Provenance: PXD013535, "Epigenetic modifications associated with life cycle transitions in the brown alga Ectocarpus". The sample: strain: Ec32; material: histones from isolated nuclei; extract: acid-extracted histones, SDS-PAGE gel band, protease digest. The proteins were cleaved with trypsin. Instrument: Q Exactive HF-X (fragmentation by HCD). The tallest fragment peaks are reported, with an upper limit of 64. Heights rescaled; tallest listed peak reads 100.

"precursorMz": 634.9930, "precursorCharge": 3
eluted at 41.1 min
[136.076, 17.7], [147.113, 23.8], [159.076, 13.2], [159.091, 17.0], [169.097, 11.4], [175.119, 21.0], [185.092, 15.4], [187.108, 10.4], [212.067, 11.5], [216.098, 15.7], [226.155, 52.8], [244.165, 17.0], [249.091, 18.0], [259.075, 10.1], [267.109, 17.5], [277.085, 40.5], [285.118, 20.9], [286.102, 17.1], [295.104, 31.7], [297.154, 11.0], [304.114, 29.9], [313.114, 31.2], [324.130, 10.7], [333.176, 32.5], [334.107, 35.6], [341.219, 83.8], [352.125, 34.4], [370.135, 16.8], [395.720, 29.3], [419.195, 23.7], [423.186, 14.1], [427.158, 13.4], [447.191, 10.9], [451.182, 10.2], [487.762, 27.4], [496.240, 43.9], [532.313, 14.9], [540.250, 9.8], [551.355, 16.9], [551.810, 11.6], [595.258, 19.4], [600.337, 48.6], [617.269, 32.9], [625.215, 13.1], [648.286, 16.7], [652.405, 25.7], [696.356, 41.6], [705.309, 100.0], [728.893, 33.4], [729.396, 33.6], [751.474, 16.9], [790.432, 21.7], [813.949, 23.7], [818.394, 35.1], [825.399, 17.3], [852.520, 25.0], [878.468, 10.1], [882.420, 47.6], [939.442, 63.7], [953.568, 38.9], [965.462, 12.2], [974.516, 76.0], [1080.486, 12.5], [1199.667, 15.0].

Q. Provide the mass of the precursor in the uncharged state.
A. With 1.00728 as the proton mass, (m/z − 1.00728) × 3 = 1901.957 Da.

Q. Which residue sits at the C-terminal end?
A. Arginine, R.

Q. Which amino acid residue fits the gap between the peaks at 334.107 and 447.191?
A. A difference of 113.084 is observed; it matches leucine or isoleucine (L/I), residue mass 113.084.

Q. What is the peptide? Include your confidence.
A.
1. M[+15.9949]EGIWAPKPSPGPHLNR (prob. 99%)

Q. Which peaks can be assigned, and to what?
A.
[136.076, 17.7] unknown, [147.113, 23.8] unknown, [159.076, 13.2] unknown, [159.091, 17.0] imm(W), [169.097, 11.4] unknown, [175.119, 21.0] y1, [185.092, 15.4] unknown, [187.108, 10.4] unknown, [212.067, 11.5] unknown, [216.098, 15.7] unknown, [226.155, 52.8] unknown, [244.165, 17.0] unknown, [249.091, 18.0] a2, [259.075, 10.1] b2-H2O, [267.109, 17.5] unknown, [277.085, 40.5] b2, [285.118, 20.9] unknown, [286.102, 17.1] unknown, [295.104, 31.7] unknown, [297.154, 11.0] unknown, [304.114, 29.9] unknown, [313.114, 31.2] unknown, [324.130, 10.7] unknown, [333.176, 32.5] unknown, [334.107, 35.6] b3, [341.219, 83.8] unknown, [352.125, 34.4] unknown, [370.135, 16.8] unknown, [395.720, 29.3] y7++, [419.195, 23.7] a4, [423.186, 14.1] unknown, [427.158, 13.4] unknown, [447.191, 10.9] b4, [451.182, 10.2] unknown, [487.762, 27.4] y9++, [496.240, 43.9] unknown, [532.313, 14.9] unknown, [540.250, 9.8] unknown, [551.355, 16.9] unknown, [551.810, 11.6] y10++, [595.258, 19.4] unknown, [600.337, 48.6] y11++, [617.269, 32.9] unknown, [625.215, 13.1] unknown, [648.286, 16.7] unknown, [652.405, 25.7] unknown, [696.356, 41.6] unknown, [705.309, 100.0] unknown, [728.893, 33.4] y13++, [729.396, 33.6] y13++ 13C, [751.474, 16.9] unknown, [790.432, 21.7] y7, [813.949, 23.7] y15++, [818.394, 35.1] unknown, [825.399, 17.3] unknown, [852.520, 25.0] unknown, [878.468, 10.1] y16++, [882.420, 47.6] unknown, [939.442, 63.7] unknown, [953.568, 38.9] unknown, [965.462, 12.2] unknown, [974.516, 76.0] y9, [1080.486, 12.5] unknown, [1199.667, 15.0] y11.
Likely co-fragmented peptide: GNGTGGESIYGEK [z=2] - 147.113 [y1], 333.176 [y3], 496.240 [y4], 696.356 [y6], 825.399 [y7], 882.420 [y8], 939.442 [y9]